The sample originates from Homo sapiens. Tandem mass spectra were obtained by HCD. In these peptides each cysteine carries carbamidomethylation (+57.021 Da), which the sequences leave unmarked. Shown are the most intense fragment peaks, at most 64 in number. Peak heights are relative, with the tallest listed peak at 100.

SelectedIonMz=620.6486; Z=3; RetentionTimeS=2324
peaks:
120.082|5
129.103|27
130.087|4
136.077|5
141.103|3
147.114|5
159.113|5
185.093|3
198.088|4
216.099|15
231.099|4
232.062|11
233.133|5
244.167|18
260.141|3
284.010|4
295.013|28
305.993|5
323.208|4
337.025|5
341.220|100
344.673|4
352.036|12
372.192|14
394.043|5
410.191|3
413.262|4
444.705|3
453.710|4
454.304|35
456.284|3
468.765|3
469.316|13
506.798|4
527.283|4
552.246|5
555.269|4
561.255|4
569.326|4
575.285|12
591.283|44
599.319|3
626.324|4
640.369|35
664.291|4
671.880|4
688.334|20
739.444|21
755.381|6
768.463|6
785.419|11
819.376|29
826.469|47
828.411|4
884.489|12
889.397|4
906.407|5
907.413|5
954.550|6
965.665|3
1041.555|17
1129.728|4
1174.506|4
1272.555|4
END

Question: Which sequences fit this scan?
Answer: KM(ox)LSDPMSQSVADLPPK
P(correct): 0.98

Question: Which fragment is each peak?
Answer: 129.103: y1-H2O, 130.087: y1-NH3, 147.114: y1, 198.088: int. SQ-H2O, 216.099: int. SQ, 244.167: y2, 323.208: y3-H2O, 341.220: y3, 344.673: b6^2+, 410.191: b7^2+, 444.705: b8-H2O^2+, 453.710: b8^2+, 454.304: y4, 468.765: y9-H2O^2+, 527.283: b5-CH4SO, 552.246: b10-H2O^2+, 561.255: b10^2+, 569.326: y5, 591.283: b5, 599.319: prec-CH4SO^3+, 626.324: y12-H2O^2+, 640.369: y6, 688.334: b6, 739.444: y7, 755.381: b7-CH4SO, 819.376: b7, 826.469: y8, 906.407: b8, 907.413: b8 isotope, 1041.555: y10

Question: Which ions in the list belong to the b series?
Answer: b5, b6, b7, b8 and b10.